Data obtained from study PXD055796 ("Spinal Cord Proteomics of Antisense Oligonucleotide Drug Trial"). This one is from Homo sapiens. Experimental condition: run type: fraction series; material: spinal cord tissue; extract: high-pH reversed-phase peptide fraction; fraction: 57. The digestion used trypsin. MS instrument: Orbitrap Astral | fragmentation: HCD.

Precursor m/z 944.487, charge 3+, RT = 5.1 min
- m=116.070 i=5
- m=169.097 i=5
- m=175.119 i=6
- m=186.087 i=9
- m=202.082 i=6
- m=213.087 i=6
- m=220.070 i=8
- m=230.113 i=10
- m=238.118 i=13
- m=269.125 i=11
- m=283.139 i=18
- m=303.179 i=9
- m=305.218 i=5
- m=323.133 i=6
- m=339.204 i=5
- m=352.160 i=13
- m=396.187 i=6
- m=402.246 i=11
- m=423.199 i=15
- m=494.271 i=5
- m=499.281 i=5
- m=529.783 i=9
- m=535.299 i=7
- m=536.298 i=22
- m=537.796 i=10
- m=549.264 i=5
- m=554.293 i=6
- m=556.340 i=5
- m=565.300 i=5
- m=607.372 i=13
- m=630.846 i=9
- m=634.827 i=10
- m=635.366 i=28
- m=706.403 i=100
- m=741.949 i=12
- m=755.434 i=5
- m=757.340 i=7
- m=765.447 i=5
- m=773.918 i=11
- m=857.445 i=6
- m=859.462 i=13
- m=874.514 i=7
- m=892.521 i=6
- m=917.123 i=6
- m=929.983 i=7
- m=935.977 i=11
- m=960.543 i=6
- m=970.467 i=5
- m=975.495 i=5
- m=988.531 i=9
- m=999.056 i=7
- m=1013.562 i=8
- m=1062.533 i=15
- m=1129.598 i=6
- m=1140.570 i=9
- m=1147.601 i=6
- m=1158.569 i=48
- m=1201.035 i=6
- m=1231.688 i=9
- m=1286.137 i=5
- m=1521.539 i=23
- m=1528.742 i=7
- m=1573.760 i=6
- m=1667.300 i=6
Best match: [TMTpro]-SGSVAPANSALGQTQPSDQDTLVQR
Chance of being right: 90%
Modified residues: a TMTpro tag on the N-terminus
Elemental formula: C111[13C]7H196N34[15N]2O44
Monoisotopic mass: 2830.4382 Da
Intensity explained: 49%
Bonds covered: 9 of 24
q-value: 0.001
From protein: PDZ and LIM domain protein 5 (PDLIM5, Q96HC4)
Location: 383-407
Organism: Homo sapiens
Precursor neutral mass: 2830.439 Da
Cleavage: one end was not made by the enzyme
Order not fixed by the main ion series: S1-S3, P6-N8, S9-Q15, P16-D18, Q19-L22
What each peak is: 175.119 y1, 303.179 y2, 402.246 y3, 859.462 y7, 1158.569 y10, 536.298 b3, 635.366 b4, 706.403 b5, 988.531 b8, 1140.570 y10-H2O, 970.467 y18-H2O++, 607.372 a4, 960.543 a8, 169.097 internal-AP, 186.087 internal-AN, 202.082 internal-NS, 230.113 internal-QT, 283.139 internal-PAN, 339.204 internal-VAPA, 554.293 internal-PANSAL